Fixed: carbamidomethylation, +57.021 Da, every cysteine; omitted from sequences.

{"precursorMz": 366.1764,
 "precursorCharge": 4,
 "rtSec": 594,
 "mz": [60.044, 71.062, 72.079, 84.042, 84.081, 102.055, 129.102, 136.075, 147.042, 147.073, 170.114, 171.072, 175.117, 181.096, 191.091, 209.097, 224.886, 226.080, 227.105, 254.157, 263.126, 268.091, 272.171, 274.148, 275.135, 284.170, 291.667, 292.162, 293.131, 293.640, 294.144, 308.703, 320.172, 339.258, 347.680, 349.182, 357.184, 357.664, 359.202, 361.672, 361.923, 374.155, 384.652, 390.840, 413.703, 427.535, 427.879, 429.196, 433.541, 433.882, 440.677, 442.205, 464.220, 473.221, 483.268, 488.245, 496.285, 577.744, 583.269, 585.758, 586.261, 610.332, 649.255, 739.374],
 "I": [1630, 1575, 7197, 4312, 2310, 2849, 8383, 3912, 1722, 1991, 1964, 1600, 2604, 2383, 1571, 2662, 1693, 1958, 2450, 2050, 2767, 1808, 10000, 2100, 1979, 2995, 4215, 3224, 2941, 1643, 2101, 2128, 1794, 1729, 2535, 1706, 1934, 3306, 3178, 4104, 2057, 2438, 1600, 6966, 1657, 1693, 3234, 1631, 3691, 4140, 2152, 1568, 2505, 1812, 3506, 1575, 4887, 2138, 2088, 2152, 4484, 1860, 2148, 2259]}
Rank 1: YKPESCDVQAHK [99%]
Modified residues: only the fixed ones
Elemental formula: C62H96N18O21S
Intensity explained: 41%
Precursor neutral mass: 1460.676 Da
What each peak is: imm. S at 60.044; imm. V at 72.079; imm. K-NH3 at 84.081; imm. E at 102.055; y(1)-H2O+ at 129.102; imm. Y at 136.075; b(2)-H2O+ at 274.148; b(2)-NH3+ at 275.135; y(2)+ at 284.170; y(5)++ at 291.667; b(2)+ at 292.162; b(5)-H2O++ at 294.144; y(6)++ at 349.182; prec-H2O++++ at 361.672; prec-NH3++++ at 361.923; b(6)-H2O++ at 374.155; y(10)+++ at 390.840; y(7)++ at 429.196; y(11)+++ at 433.541; b(7)++ at 440.677; y(4)+ at 483.268; y(10)++ at 585.758

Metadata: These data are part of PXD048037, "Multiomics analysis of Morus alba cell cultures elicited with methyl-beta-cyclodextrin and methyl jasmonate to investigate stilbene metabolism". The sample comes from Morus alba. Peptides were generated by digestion with trypsin. Instrument used: 6550 iFunnel Q-TOF LC/MS. Fragmentation used: CID.